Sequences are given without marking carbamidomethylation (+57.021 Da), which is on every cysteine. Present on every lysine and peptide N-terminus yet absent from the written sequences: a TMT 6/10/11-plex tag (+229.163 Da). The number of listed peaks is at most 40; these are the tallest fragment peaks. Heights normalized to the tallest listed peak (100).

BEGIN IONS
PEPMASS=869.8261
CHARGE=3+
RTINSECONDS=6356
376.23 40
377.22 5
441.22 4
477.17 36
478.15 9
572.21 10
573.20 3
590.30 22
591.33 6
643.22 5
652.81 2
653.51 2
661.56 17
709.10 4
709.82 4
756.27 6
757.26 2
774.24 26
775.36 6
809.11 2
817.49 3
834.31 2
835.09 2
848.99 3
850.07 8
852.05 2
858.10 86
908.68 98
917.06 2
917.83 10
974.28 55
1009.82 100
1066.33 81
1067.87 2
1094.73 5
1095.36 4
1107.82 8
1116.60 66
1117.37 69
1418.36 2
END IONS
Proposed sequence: GPDTYNSQVLIESTVIALTK
Confidence in the match: 0.90
Lower-ranked matches: none
PTMs: only the fixed ones | Formula: C111[13C]8H197N25[15N]2O37 | Mass error: -0.3 ppm | Organism: Mus musculus
Peak identities:
376.23	y1
477.17	y2
590.30	y3
661.56	y4
817.49	b13(2+)
917.83	b15(2+)
1009.82	b17(2+)
1066.33	b18(2+)
1116.60	b19(2+)
756.27	y5-H2O
908.68	b15-H2O(2+)
1107.82	b19-H2O(2+)
572.21	y3-H2O or a4
774.24	y5 or b12(2+)
974.28	b16(2+) or y7
377.22	y1 iso1
478.15	y2 iso1
591.33	y3 iso1
757.26	y5-H2O iso1

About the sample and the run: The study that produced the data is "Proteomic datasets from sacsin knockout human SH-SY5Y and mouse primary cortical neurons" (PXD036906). The sample derives from Mus musculus. enzyme=trypsin. The method of fragmentation was CID. Fragment m/z values are accurate only to about 0.5.